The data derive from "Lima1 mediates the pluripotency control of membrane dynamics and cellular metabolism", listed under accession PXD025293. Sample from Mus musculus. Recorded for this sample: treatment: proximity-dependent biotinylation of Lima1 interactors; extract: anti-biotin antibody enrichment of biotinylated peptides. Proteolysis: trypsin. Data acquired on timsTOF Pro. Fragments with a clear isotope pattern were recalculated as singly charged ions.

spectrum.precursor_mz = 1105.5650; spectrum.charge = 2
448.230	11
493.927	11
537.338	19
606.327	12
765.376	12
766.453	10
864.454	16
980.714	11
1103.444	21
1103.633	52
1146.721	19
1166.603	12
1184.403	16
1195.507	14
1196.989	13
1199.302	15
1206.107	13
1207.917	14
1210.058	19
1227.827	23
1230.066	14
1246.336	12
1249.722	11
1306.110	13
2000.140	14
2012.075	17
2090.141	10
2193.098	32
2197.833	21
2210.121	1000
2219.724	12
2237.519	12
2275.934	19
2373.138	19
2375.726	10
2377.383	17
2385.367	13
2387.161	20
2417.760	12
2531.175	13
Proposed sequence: VPVLQLDSGNYLFSASAIC(+57.02)R
Assignment confidence: 0.60
Alternatives: another sequence or form (prob. 0.40)
Measured neutral mass: 2209.115 Da
Assignments:
448.230: y3
537.338: b5
2210.121: prec